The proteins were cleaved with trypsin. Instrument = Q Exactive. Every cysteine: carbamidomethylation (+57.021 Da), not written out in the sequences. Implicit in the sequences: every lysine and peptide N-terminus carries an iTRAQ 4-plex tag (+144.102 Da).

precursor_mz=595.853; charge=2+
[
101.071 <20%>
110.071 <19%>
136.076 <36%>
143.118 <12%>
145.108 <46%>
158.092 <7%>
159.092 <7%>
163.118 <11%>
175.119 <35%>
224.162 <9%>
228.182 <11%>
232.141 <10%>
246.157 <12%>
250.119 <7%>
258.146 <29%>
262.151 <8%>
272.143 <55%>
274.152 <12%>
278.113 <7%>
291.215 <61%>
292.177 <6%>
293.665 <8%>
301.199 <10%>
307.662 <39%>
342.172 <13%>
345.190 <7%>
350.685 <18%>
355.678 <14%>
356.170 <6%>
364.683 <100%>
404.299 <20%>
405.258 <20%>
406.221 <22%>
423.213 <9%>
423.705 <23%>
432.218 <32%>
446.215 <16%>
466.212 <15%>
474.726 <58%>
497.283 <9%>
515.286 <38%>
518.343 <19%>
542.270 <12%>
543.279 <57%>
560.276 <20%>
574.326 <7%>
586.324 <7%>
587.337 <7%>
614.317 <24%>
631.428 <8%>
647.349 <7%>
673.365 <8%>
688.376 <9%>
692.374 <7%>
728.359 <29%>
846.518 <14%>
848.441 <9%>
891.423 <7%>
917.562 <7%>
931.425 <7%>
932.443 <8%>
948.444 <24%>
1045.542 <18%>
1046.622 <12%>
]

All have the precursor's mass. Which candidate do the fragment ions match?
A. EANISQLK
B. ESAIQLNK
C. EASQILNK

Choice C, EASQILNK. Count the b and y ions that match: 6 for A, 7 for B and 11 for C.

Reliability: 0.99
Fragment matches: y1 291.215 | whole tag 145.108 | b3 432.218 | b4 560.276 | y2 405.258 | imm. Q 101.071 | y3 518.343 | y6 846.518 | a1 246.157 | b4-H2O 542.270 | b1 274.152 | b5 673.365 | y4 631.428 | precursor-NH3++ 587.337 | y7 917.562 | b2 345.190